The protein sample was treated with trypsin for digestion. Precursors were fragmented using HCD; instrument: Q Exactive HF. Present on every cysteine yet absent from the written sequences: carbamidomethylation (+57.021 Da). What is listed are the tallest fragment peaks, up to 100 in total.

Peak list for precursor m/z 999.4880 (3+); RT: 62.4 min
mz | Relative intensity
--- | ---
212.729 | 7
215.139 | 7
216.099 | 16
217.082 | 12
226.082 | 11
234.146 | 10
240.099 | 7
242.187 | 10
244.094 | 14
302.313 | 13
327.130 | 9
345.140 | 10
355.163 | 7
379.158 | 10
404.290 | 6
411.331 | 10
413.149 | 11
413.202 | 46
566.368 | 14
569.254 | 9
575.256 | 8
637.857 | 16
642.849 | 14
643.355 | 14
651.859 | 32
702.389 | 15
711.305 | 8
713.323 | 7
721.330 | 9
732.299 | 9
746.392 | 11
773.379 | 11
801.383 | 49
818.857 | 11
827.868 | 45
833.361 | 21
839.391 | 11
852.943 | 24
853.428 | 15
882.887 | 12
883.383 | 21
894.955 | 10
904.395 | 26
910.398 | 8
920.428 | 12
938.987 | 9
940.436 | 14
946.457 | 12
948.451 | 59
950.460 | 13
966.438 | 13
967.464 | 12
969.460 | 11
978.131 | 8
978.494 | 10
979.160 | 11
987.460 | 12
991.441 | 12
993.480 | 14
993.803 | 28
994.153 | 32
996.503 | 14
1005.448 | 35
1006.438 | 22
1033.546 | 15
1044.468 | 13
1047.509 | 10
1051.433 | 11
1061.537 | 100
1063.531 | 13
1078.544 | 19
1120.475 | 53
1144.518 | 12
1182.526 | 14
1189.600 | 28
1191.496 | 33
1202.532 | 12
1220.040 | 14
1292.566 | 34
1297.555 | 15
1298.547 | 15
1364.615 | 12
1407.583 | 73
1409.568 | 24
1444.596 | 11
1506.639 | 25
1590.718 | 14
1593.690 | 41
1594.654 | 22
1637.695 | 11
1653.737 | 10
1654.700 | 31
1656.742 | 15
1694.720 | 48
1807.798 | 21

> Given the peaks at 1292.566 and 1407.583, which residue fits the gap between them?
Here the gap is 115.017, a match for aspartate (D) with its residue mass of 115.027.

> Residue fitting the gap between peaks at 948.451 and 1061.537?
Gap 113.086: leucine or isoleucine (L/I), residue mass 113.084.

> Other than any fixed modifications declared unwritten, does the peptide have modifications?
No.

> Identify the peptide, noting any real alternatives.
DTSRNQVFLKITSVDTADTATYYCAR
Est. probability: 99%
Next best: none close

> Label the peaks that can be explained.
1061.537 is b9, 1407.583 is y12, 948.451 is b8, 1120.475 is y9, 801.383 is b7, 1694.720 is y15, 1593.690 is y14, 1005.448 is y8, 1292.566 is y11, 1191.496 is y10, 651.859 is b11²⁺, 993.803 is parent-NH3³⁺, 904.395 is y7, 1506.639 is y13, 852.943 is b15²⁺, 1807.798 is y16, 833.361 is y6, 702.389 is b12²⁺, 1033.546 is a9, 996.503 is b18²⁺, 993.480 is parent-H2O³⁺, 643.355 is b11-NH3²⁺, 642.849 is b11-H2O²⁺, 217.082 is b2, 242.187 is int. LK, 894.955 is b16-NH3²⁺, 938.987 is b17²⁺, 569.254 is y4, 215.139 is int. IT

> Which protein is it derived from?
Immunoglobulin heavy variable V8-12 (Ighv8-12, A0A0G2JDE1), residues 93 to 118.

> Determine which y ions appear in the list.
y4, y6, y7, y8, y9, y10, y11, y12, y13, y14, y15 and y16.

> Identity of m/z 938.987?
The signal at m/z 938.987 is annotated b17²⁺: the first 17 residues (DTSRNQVFLKITSVDTA), charge 2+.

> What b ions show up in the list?
b2, b7, b8, b9, b11, b12, b15, b17 and b18.